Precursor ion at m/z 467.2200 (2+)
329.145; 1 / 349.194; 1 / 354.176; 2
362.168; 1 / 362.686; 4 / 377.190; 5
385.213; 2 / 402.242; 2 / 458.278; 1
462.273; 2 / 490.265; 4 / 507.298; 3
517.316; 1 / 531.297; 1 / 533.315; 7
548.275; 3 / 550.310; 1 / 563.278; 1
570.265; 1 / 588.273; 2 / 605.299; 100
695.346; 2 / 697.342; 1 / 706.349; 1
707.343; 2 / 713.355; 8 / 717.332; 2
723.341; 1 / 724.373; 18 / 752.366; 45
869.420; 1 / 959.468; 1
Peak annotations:
- y2, 329.145
- y5, 713.355
- b3, 377.190
- b5, 605.299
- b6, 752.366
- y5-H2O, 695.346
- b5-NH3, 588.273
- a3, 349.194
- a6, 724.373
- int. RID, 385.213
- int. YRID, 548.275
Peptide: GYRIDFY, 90%
Mods: none; Elemental formula: C45H60N10O12; Precursor error: -14.7 ppm; Explained intensity: 82%; Bonds covered: 4 of 6

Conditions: Source species: Homo sapiens. The sample: material: pleural effusion cells; clinical group: epithelioid malignant pleural mesothelioma; extract: HLA class I peptides (W6/32 immunoprecipitation). Digestion protocol: none (no protease). Data acquired on Bruker Daltonics timsTOF series.